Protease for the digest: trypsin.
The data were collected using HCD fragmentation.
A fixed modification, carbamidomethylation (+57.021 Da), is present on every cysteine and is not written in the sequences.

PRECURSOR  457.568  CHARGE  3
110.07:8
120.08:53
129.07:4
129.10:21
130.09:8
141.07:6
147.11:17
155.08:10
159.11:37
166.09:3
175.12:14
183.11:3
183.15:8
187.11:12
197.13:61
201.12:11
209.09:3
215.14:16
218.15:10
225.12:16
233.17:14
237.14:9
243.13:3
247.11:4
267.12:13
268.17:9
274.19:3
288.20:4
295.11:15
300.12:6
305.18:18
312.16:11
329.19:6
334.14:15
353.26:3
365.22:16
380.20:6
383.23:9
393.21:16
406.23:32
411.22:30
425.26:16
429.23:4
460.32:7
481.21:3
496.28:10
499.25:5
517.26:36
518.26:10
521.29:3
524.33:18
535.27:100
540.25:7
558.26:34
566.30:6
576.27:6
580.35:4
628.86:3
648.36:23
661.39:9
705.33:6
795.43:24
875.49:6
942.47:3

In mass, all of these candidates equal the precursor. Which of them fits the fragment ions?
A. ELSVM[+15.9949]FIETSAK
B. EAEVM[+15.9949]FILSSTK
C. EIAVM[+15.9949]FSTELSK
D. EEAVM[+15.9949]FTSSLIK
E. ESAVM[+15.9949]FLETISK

Option: A; peptide: ELSVM[+15.9949]FIETSAK. Per candidate, the matched b and y ions number 11 for A, 2 for B, 2 for C, 3 for D and 1 for E.

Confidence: 0.99
Ions assigned: 120.08 imm F; 129.10 y1-H2O; 130.09 y1-NH3; 147.11 y1; 159.11 int. SV-CO; 187.11 int. SV; 201.12 y2-NH3; 215.14 a2; 218.15 y2; 225.12 b2-H2O; 243.13 b2; 247.11 int. VM[+15.9949]; 267.12 int. M[+15.9949]F-CO; 295.11 int. M[+15.9949]F; 305.18 y3; 312.16 b3-H2O; 334.14 int. SVM[+15.9949]; 406.23 y4; 411.22 b4-H2O; 429.23 b4; 481.21 int. SVM[+15.9949]F; 517.26 y5-H2O; 535.27 y5; 558.26 b5-H2O; 576.27 b5; 648.36 y6; 705.33 b6-H2O; 795.43 y7; 942.47 y8